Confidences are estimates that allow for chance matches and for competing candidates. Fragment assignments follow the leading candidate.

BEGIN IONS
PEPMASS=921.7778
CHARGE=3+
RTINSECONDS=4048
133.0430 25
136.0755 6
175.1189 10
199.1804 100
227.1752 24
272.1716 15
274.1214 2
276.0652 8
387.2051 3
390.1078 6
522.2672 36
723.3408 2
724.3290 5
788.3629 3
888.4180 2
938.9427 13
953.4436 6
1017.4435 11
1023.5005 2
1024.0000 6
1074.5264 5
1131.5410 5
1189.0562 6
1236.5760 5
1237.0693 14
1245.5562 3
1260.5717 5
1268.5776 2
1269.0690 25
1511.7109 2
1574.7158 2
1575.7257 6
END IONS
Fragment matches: 175.1189: y1 +R, 272.1716: y2 +P, 522.2672: y4 +SY, 723.3408: y6 +SN, 1017.4435: y8 +FM[+15.9949], 1245.5562: y10 +N[+0.9840]I, 1575.7257: y13 +SKN[+0.9840], 788.3629: y13^2, 888.4180: y15^2 +TV, 938.9427: y16^2 +T, 1024.0000: y18^2 +GI, 1074.5264: y19^2 +T, 1131.5410: y20^2 +N, 1189.0562: y21^2 +D, 1269.0690: y22^2 +C[+57.0215], 227.1752: b2 +II, 387.2051: b3 +C[+57.0215], 953.4436: y8-64, 1511.7109: y13-64, 1237.0693: y22-64^2, 1260.5717: y22-17^2, 199.1804: a2, 274.1214: IC[+57.0215] internal, 276.0652: C[+57.0215]D internal, 390.1078: C[+57.0215]DN internal, 133.0430: immonium C(cam), 136.0755: immonium Y
Proposed sequence: IIC[+57.0215]DNTGITTVSKN[+0.9840]N[+0.9840]IFM[+15.9949]SNSYPR (0.70); IIC[+57.0215]DNTGITTVSKN[+0.9840]NIFM[+15.9949]SN[+0.9840]SYPR (0.15)
Organism: Homo sapiens; Measured neutral mass: 2762.312 Da

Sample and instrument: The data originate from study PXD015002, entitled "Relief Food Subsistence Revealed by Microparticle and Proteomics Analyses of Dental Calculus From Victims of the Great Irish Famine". The sample was obtained from Homo sapiens. Sample details: material: dental calculus (archaeological). Protein cleavage by trypsin. Acquisition instrument: Q Exactive.